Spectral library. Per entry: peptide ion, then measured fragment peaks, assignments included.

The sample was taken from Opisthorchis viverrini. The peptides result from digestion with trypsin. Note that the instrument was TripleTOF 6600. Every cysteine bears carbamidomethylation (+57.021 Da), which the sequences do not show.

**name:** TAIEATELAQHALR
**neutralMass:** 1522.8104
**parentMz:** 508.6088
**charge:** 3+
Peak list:
101.073,5 <immonium Q>
143.119,3
145.099,34 <a2>
173.079,7
173.094,40 <b2>
185.127,5 <int. AI>
215.135,8 <int. IE-CO>
241.157,4
243.134,17 <int. IE>
286.169,12 <b3>
302.144,6
359.249,4 <y3>
405.240,6
416.216,4
451.248,17 <y12+++>
469.256,5 <y8++>
486.238,4 <b5>
496.284,10 <y4>
502.603,8 <precursor-H2O+++>
520.291,5
555.825,6
573.785,7
620.363,11
624.356,11 <y5>
656.814,7
676.853,19
695.381,12 <y6>
705.369,3
707.404,3
711.896,8 <y13++>
712.376,4
712.432,3
740.486,6
744.430,3
751.341,3
808.467,5 <y7>
808.509,7
809.492,4
829.408,3
829.433,5 <b8>
843.527,5
937.517,10 <y8>
970.627,11
1038.556,15 <y9>
1038.589,7
1064.561,6
1065.551,2
1109.585,47
1109.618,23 <y10>
1220.641,22 <y11-H2O>
1238.620,59
1238.669,18 <y11>
1351.724,100 <y12>
//
Assignment confidence: 0.99